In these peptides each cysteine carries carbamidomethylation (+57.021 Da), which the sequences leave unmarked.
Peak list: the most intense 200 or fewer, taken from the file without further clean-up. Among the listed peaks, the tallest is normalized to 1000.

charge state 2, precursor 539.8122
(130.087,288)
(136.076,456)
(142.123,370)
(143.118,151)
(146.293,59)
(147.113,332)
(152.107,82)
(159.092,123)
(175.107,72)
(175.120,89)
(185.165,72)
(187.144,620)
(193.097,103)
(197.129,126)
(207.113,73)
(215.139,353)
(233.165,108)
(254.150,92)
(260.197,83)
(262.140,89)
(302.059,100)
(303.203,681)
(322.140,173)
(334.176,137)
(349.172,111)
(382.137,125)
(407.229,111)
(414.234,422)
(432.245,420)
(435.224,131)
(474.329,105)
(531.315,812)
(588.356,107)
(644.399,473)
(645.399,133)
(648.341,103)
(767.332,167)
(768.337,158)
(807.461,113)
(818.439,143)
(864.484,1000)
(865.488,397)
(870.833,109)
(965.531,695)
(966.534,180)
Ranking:
1. ITGYIVEK[+27.9949]K	90%
Modifications: formylation on K8
Calculated monoisotopic mass: 1077.6070 Da
Cleavages seen: 8 of 8
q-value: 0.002
Source protein: Titin (Ttn, A2ASS6)
Observed mass: 1077.610 Da
Order not shown by the fragments: none
Identified fragments: 147.113 [y_1], 303.203 [y_2], 432.245 [y_3], 531.315 [y_4], 644.399 [y_5], 807.461 [y_6], 864.484 [y_7], 965.531 [y_8], 215.139 [b_2], 435.224 [b_4], 130.087 [y_1-NH3], 414.234 [y_3-H2O], 197.129 [b_2-H2O], 254.150 [b_3-H2O], 187.144 [a_2], 407.229 [a_4], 322.140 [int. TGY], 334.176 [int. GYI], 136.076 [imm Y], 645.399 [y_5 13C], 865.488 [y_7 13C], 966.534 [y_8 13C]

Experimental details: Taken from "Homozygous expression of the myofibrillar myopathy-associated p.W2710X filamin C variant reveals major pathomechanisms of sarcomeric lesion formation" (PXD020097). Biological source: Mus musculus. Sample details: material: soleus muscle fiber sarcoplasm, laser-microdissected; extract: tryptic digest. Proteolysis: trypsin. The spectra were recorded on Q Exactive.